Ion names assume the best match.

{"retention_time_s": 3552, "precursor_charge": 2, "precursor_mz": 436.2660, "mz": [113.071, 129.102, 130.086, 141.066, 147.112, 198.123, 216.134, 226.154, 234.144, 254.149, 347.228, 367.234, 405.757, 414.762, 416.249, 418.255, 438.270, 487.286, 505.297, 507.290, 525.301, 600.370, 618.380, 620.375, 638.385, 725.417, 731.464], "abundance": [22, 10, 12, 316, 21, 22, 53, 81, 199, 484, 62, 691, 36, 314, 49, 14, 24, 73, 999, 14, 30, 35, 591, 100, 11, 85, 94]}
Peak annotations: y1+ at 147.11, y2+ at 234.14, y3+ at 347.23, y5+ at 505.30, y6+ at 618.38, b2+ at 254.15, b3+ at 367.23, b5+ at 525.30, b6+ at 638.39, b7+ at 725.42, y1-NH3+ at 130.09, y2-H2O+ at 216.13, y5-H2O+ at 487.29, y6-H2O+ at 600.37, b5-H2O+ at 507.29, b6-H2O+ at 620.38, a1+ at 129.10, a2+ at 226.15
Top hit: [Carbamyl]-LPLGTLSK - strong
Modified residues: carbamylation on the N-terminus; Theoretical neutral mass: 870.5175 Da; Mass error: -0.0 ppm; Bond coverage: 5 of 7; Protein: mRNA cap guanine-N(7) methyltransferase (Rnmt, Q9D0L8); Position in protein: 440-447; Precursor neutral mass: 870.517 Da; Order not fixed by the main ion series: L1-P2, G4-T5

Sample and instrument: Organism(s): Mus musculus. Conditions of this sample: genotype: humanized sickle cell disease (Townes); material: urinary exosomes. Protein cleavage by trypsin. MS instrument: LTQ Orbitrap | fragmentation: CID.